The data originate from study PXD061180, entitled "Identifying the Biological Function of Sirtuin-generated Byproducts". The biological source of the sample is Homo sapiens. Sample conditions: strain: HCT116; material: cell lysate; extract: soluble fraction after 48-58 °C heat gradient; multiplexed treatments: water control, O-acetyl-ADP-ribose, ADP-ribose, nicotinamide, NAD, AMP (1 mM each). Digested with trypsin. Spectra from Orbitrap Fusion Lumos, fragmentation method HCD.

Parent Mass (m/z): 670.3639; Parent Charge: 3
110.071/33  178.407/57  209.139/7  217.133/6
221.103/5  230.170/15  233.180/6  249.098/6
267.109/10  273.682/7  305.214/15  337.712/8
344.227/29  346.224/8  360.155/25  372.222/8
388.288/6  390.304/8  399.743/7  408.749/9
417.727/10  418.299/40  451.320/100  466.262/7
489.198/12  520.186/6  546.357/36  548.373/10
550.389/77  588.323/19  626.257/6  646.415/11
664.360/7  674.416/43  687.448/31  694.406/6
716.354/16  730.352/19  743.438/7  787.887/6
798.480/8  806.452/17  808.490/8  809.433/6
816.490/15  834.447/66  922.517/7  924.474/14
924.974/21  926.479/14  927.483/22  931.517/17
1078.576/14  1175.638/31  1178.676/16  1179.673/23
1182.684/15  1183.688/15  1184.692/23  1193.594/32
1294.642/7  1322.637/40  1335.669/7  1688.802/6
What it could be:
1) (+304.21)-LQQC(+57.02)PFDEHVK(+304.21) (confidence 0.99)
PTMs: a TMTpro tag on the N-terminus, carbamidomethylation on C4 and a TMTpro tag on K11; Elemental formula: C77[13C]14H143N19[15N]4O25S; Monoisotopic mass: 2008.0697 Da; Matched intensity: 67%; Bonds covered: 9 of 10; Neutral mass: 2008.070 Da; Specificity: one end was not made by the enzyme
Peak assignments:
m/z 110.071: immonium H
m/z 249.098: internal-EH-H2O
m/z 267.109: internal-EH
m/z 305.214: whole tag
m/z 344.227: y3^2
m/z 360.155: internal-PFD
m/z 390.304: a1
m/z 399.743: y4-H2O^2
m/z 408.749: y4^2
m/z 418.299: b1
m/z 451.320: y1
m/z 466.262: y5^2
m/z 489.198: internal-PFDE
m/z 520.186: internal-C(+57.02)PFD
m/z 546.357: b2
m/z 550.389: y2
m/z 588.323: y7^2
m/z 626.257: internal-PFDEH
m/z 646.415: a3
m/z 664.360: p-H2O^3
m/z 674.416: b3
m/z 687.448: y3
m/z 730.352: b9^2
m/z 787.887: y10-NH3^2
m/z 798.480: y4-H2O
m/z 806.452: a4
m/z 816.490: y4
m/z 834.447: b4
m/z 1078.576: b6
m/z 1175.638: y7
m/z 1193.594: b7
m/z 1294.642: a8
m/z 1322.637: b8
m/z 1335.669: y8